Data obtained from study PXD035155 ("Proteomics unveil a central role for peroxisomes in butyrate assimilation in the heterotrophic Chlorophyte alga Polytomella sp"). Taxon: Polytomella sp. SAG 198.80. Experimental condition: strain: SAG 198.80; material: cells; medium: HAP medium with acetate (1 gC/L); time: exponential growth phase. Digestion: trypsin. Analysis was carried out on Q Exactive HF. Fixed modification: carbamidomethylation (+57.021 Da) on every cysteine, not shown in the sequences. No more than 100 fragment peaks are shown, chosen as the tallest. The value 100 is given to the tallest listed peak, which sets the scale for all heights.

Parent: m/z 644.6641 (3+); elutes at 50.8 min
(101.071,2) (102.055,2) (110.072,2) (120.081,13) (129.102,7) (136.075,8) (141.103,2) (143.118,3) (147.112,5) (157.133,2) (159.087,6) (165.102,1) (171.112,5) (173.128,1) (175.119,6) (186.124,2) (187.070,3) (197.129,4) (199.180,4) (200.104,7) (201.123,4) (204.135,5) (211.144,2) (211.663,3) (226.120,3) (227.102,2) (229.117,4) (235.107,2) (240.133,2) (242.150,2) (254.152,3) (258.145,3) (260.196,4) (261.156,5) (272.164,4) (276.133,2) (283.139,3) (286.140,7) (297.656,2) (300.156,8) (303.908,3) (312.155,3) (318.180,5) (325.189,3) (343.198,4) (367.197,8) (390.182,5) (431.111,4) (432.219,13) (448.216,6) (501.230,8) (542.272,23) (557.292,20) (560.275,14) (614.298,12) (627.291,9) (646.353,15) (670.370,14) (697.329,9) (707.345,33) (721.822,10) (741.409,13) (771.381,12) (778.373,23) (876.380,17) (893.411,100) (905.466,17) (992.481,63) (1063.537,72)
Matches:
#1 LGEVSAIAQAVDAFQNGNK | almost certain, 99%
Mods: none
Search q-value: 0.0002
Order not shown by the fragments: L1-G2, V4-A6
Ion assignments: y1+ (147.11), y2+ (261.16), y3+ (318.18), y4+ (432.22), y5+ (560.28), y6+ (707.35), y7+ (778.37), y8+ (893.41), y9+ (992.48), y10+ (1063.54), b2+ (171.11), b3+ (300.16), b6+ (557.29), b7+ (670.37), b8+ (741.41), y1-H2O+ (129.10), y8-NH3+ (876.38), a2+ (143.12), a3+ (272.16), internal GE (187.07), internal AQ (200.10), internal EV-CO (201.12), internal EV (229.12), internal VSA-H2O (240.13), internal VSA (258.15), internal FQ (276.13), internal GEV (286.14), internal SAIA (343.20), imm Q (101.07), imm E (102.06), imm F (120.08)